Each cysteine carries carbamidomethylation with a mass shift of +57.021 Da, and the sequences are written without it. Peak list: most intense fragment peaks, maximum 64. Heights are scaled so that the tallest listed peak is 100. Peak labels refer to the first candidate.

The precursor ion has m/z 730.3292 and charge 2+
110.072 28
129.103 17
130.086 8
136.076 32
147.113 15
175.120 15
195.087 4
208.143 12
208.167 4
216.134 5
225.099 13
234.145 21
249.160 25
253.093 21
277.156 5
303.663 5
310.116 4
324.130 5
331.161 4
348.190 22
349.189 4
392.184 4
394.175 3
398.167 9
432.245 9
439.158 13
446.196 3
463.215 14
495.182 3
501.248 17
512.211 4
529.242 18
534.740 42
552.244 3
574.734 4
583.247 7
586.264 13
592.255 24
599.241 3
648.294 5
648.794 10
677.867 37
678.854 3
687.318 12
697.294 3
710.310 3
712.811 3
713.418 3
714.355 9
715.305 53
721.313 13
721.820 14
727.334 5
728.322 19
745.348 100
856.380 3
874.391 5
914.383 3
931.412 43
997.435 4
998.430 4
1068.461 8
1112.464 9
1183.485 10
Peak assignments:
- 147.113: y_1
- 234.145: y_2
- 348.190: y_3
- 463.215: y_4
- 648.294: y_6
- 745.348: y_7
- 874.391: y_8
- 931.412: y_9
- 1068.461: y_10
- 534.740: y_10^2+
- 1183.485: y_11
- 592.255: y_11^2+
- 648.794: y_12^2+
- 277.156: b_2
- 392.184: b_3
- 529.242: b_4
- 586.264: b_5
- 715.305: b_6
- 997.435: b_9
- 1112.464: b_10
- 129.103: y_1-18
- 130.086: y_1-17
- 216.134: y_2-18
- 331.161: y_3-17
- 727.334: y_7-18
- 728.322: y_7-17
- 856.380: y_8-18
- 914.383: y_9-17
- 583.247: y_11-18^2+
- 697.294: b_6-18
- 249.160: a_2
- 501.248: a_4
- 721.313: prec-18^2+
- 721.820: prec-17^2+
- 195.087: int. HG
- 225.099: int. DH-28
- 253.093: int. DH
- 310.116: int. DHG
- 324.130: int. HGE
- 398.167: int. PGQD
- 439.158: int. DHGE
- 512.211: int. PGQDN
- 599.241: int. PGQDNS
- 110.072: imm H
- 136.076: imm Y
- 998.430: b_9 isotope
Potential peptides:
  YLDHGEPGQDNSK (prob. 0.99)
Elemental formula: C61H90N18O24 | Monoisotopic mass: 1458.6375 Da | Precursor error: +4.3 ppm | Matched intensity: 84% | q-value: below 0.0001 | Precursor neutral mass: 1458.644 Da

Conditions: Sampled organism(s): Burkholderia sp. H5.7(2011). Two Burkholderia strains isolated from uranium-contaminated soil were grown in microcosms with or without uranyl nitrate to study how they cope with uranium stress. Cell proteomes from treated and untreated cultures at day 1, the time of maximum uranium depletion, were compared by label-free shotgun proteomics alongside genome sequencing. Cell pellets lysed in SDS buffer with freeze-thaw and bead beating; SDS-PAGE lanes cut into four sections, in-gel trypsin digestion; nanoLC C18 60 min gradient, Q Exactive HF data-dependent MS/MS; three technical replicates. Sample details: strain: SRS-46; genome: SAMN08567954; material: cells; treatment: uranyl nitrate; dose: 1000 µM uranium; time: 1 day; medium: 4 M medium with 0.04% yeast extract. The peptides come from proteins digested with trypsin.